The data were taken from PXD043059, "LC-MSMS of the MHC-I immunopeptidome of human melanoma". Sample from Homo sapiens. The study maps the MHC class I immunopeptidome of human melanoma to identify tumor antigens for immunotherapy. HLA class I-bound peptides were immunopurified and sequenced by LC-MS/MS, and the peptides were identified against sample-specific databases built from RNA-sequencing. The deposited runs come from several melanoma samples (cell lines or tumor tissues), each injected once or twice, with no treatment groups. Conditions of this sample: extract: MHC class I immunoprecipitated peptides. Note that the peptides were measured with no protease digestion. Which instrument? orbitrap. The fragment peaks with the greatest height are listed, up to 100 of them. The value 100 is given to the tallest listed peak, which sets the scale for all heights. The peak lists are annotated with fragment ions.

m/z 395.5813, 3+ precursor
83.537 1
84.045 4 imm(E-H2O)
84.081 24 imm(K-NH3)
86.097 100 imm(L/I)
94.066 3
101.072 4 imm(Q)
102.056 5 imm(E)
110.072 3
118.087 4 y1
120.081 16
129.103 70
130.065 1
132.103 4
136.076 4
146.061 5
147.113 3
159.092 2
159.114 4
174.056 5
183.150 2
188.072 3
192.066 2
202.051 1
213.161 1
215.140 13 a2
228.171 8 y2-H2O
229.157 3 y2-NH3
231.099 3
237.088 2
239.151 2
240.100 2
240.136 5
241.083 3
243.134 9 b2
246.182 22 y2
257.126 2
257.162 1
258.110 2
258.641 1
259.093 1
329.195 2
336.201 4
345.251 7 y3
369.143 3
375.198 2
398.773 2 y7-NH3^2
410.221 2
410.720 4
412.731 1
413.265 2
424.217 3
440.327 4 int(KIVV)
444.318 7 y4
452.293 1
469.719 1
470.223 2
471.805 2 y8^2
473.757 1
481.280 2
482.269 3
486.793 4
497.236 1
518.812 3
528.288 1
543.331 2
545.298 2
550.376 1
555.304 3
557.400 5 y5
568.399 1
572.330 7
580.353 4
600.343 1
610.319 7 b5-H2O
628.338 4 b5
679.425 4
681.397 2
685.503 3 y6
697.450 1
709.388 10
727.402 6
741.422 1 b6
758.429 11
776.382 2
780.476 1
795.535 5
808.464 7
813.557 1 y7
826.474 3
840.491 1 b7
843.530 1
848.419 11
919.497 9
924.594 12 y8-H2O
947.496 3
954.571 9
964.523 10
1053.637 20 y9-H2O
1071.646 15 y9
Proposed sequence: IEEQKIVVKV
Reliability: very strong, 99%
PTMs: none; Molecular formula: C54H97N13O16; Calculated mass: 1183.7176 Da; Error: +3.7 ppm; Share of listed intensity explained: 48%; Bond coverage: 9 of 9; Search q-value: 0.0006; Order taken from the database: none